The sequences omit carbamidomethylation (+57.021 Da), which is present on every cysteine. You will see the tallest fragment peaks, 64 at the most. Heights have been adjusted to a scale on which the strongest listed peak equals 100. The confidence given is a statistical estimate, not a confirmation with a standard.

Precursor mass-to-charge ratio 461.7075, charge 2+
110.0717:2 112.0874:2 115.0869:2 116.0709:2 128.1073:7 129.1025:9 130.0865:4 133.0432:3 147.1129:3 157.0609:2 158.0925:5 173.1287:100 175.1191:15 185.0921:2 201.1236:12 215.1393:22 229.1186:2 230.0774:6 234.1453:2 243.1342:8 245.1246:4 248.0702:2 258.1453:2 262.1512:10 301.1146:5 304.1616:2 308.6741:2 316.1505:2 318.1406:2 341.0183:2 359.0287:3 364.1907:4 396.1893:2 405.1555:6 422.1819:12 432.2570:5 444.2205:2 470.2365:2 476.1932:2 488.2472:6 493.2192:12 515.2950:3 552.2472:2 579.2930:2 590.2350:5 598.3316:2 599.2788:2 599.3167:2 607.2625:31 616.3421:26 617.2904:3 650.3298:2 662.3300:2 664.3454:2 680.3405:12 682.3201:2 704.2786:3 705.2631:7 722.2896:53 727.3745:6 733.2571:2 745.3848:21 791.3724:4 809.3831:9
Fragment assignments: 175.12 -> y1; 262.15 -> y2; 422.18 -> y3; 493.22 -> y4; 607.26 -> y5; 722.29 -> y6; 201.12 -> b2; 316.15 -> b3; 158.09 -> y1-NH3; 245.12 -> y2-NH3; 405.16 -> y3-NH3; 476.19 -> y4-NH3; 590.24 -> y5-NH3; 704.28 -> y6-H2O; 705.26 -> y6-NH3; 173.13 -> a2; 229.12 -> LD internal; 230.08 -> DN internal; 248.07 -> CS internal; 301.11 -> DNA internal; 112.09 -> imm. R-NH3; 133.04 -> imm. C(cam)
Candidate: SLDNACSR, 0.99
Elemental formula: C34H59N13O15S
Theoretical neutral mass: 921.3974 Da
Precursor error: +3.3 ppm
Intensity explained: 60%
Bond coverage: 6 of 7
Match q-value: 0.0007
Protein's organism: Mus musculus
Observed mass: 921.400 Da

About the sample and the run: Origin (species): Mus musculus. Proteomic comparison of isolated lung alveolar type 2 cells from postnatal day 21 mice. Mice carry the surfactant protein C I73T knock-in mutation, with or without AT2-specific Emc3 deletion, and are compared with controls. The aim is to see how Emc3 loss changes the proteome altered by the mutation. Sample conditions: strain: C57BL/6J; material: isolated lung alveolar type 2 cells; genotype: wild type (WT/CreERT). Enzyme used for proteolysis: trypsin. MS/MS on Q Exactive HF, fragmentation by HCD.